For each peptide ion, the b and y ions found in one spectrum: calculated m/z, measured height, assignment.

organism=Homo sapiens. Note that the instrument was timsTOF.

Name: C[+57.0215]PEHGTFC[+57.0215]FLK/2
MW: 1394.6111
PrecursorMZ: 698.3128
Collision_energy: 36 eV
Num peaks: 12
387.133 46 b3
407.265 62 y3
524.192 71 b4
567.296 100 y4
682.261 52 b6
714.364 56 y5
829.330 31 b7
872.433 52 y7
1009.492 94 y8
1136.429 71 b9
1138.535 38 y9
1249.513 74 b10

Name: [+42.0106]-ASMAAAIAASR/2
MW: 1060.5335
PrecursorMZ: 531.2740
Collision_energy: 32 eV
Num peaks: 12
332.127 32 b3
333.188 11 y3
403.165 35 b4
404.225 35 y4
474.202 18 b5
517.309 100 y5
545.239 16 b6
588.346 77 y6
659.383 34 y7
730.421 65 y8
861.461 19 y9
948.493 14 y10

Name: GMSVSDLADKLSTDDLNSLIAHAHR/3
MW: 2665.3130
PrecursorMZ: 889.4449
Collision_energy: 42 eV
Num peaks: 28
276.101 20 b3
352.701 72 y6^2
383.215 60 y3
462.202 39 b5
520.274 46 y4
559.282 74 b11^2
566.323 82 y10^2
591.311 67 y5
623.836 72 y11^2
690.313 50 b7
704.395 45 y6
768.348 94 b15^2
775.390 100 y14^2
817.479 20 y7
824.890 86 b16^2
831.932 41 y15^2
876.377 51 b9
895.979 75 y16^2
904.511 23 y8
925.428 61 b18^2
953.492 100 y17^2
989.011 60 y18^2
1018.554 75 y9
1117.556 17 b11
1142.560 83 b22^2
1146.583 69 y21^2
1239.633 62 y23^2
1246.608 9 b24^2

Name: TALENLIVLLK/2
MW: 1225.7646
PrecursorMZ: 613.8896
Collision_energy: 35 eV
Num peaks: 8
260.197 62 y2
373.281 98 y3
472.349 100 y4
698.517 62 y6
812.560 89 y7
941.603 51 y8
1054.687 26 y9
1125.724 65 y10

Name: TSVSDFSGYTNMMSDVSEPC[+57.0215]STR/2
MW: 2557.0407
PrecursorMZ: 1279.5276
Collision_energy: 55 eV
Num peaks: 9
490.214 59 b5
620.282 100 y5
836.357 44 y7
935.425 8 y8
1050.452 40 y9
1137.484 18 y10
1159.490 33 b11
1268.525 34 y11
1513.608 9 y13

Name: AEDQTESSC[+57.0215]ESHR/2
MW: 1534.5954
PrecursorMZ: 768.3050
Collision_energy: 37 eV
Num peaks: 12
316.114 63 b3
399.210 68 y3
444.173 55 b4
528.253 43 y4
545.220 61 b5
674.263 30 b6
688.283 21 y5
761.295 49 b7
775.315 100 y6
862.347 46 y7
991.390 44 y8
1092.438 51 y9

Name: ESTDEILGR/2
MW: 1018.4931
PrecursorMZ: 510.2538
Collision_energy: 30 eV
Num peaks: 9
232.140 22 y2
345.224 32 y3
433.157 26 b4
458.309 38 y4
562.199 16 b5
587.351 100 y5
702.378 42 y6
803.426 68 y7
890.458 12 y8

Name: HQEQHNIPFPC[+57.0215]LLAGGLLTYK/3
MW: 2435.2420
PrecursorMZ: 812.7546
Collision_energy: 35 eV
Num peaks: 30
266.125 47 b2
310.176 17 y2
330.646 42 b5^2
411.224 72 y3
444.210 51 b7^2
492.736 87 b8^2
523.226 50 b4
524.308 35 y4
524.824 28 y10^2
566.270 96 b9^2
653.365 92 y12^2
660.285 40 b5
694.413 36 y6
694.812 51 b11^2
751.354 100 b12^2
751.435 30 y7
774.328 21 b6
775.426 33 y14^2
807.896 95 b13^2
822.472 48 y8
831.968 67 y15^2
843.414 65 b14^2
887.412 64 b7
935.556 43 y9
984.465 13 b8
1013.520 86 b18^2
1048.640 30 y10
1131.533 50 b9
1150.099 55 y20^2
1208.671 22 y11

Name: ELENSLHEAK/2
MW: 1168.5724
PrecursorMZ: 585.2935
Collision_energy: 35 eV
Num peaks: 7
243.134 74 b2
484.251 54 y4
597.336 66 y5
684.367 65 y6
798.410 68 y7
927.453 65 y8
952.437 100 b8

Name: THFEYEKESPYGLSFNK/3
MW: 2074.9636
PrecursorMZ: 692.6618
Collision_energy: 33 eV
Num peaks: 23
386.182 64 b3
463.243 61 y8^2
495.256 79 y4
506.759 70 y9^2
515.225 46 b4
571.280 68 y10^2
576.254 85 b9^2
608.340 7 y5
624.780 23 b10^2
635.327 65 y11^2
665.362 80 y6
678.288 8 b5
706.312 44 b11^2
734.823 100 b12^2
781.380 41 y13^2
807.331 34 b6
845.902 41 y14^2
919.436 65 y15^2
925.478 27 y8
965.436 29 b16^2
1012.510 39 y9
1141.552 50 y10
1151.500 86 b9

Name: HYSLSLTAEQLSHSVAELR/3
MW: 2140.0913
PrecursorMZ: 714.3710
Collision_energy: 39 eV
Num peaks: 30
288.203 15 y2
301.130 56 b2
417.246 32 y3
449.741 98 y8^2
488.283 55 y4
506.283 78 y9^2
570.312 69 y10^2
587.351 69 y5
588.278 100 b5
622.320 41 b11^2
634.833 60 y11^2
674.383 76 y6
701.362 51 b6
720.876 60 y13^2
777.418 65 y14^2
802.409 41 b7
811.442 42 y7
873.446 35 b8
877.476 46 y16^2
898.474 54 y8
920.992 34 y17^2
927.455 70 b17^2
1002.489 91 b9
1002.523 91 y18^2
1011.558 26 y9
1130.548 18 b10
1139.617 28 y10
1243.632 7 b11
1268.659 30 y11
1339.696 11 y12

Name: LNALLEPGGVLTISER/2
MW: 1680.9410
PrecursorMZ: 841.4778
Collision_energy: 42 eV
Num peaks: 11
299.171 57 b3
391.194 27 y3
412.255 52 b4
504.278 41 y4
525.340 38 b5
654.382 34 b6
718.409 11 y6
931.521 11 y9
1028.573 100 y10
1157.616 52 y11
1270.700 20 y12

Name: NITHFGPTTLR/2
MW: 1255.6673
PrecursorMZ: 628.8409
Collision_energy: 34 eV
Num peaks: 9
329.182 62 b3
466.241 28 b4
587.351 67 y5
613.309 15 b5
644.373 100 y6
670.331 82 b6
791.441 79 y7
928.500 31 y8
1029.548 51 y9

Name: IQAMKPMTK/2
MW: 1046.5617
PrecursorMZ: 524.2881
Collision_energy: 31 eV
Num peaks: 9
313.187 20 b3
379.201 46 y3
444.228 32 b4
476.254 100 y4
604.349 49 y5
669.375 21 b6
735.389 29 y6
806.426 45 y7
934.485 18 y8